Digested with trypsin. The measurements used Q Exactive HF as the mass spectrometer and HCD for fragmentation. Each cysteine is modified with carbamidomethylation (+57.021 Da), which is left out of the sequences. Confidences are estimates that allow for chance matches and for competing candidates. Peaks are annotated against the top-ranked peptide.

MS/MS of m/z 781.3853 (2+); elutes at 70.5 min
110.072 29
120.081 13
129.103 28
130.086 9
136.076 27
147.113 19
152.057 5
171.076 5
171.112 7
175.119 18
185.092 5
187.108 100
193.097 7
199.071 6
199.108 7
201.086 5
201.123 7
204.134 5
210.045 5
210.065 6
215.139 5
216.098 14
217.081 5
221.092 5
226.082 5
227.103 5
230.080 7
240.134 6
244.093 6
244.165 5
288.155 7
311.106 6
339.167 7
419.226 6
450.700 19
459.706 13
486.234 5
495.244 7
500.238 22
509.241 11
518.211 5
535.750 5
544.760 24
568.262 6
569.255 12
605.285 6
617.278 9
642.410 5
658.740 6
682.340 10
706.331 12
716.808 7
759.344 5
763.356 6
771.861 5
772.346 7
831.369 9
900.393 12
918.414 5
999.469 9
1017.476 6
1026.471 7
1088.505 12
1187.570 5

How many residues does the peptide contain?
15 residues long.

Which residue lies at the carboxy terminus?
That is alanine (A).

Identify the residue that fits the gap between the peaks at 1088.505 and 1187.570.
A difference of 99.065 is observed; it matches valine (V), residue mass 99.068.

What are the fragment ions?
187.108: y2 +PA, 288.155: y3 +T, 244.093: b2 +EN, 518.211: b4 +HH, 617.278: b5 +V, 831.369: b7 +DV, 918.414: b8 +S, 459.706: b8++, 1017.476: b9 +V, 509.241: b9++, 1088.505: b10 +A, 544.760: b10++, 1187.570: b11 +V, 226.082: b2-H2O, 900.393: b8-H2O, 450.700: b8-H2O++, 999.469: b9-H2O, 500.238: b9-H2O++, 535.750: b10-H2O++, 216.098: a2, 171.112: internal VA, 199.108: internal TP, 110.072: imm H

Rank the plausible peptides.
ENHHVDVSVAVSTPA (almost certain)

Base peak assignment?
m/z 187.108 is due to y2, that is, the last 2 residues (PA), charge 1+.

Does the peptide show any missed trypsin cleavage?
Zero.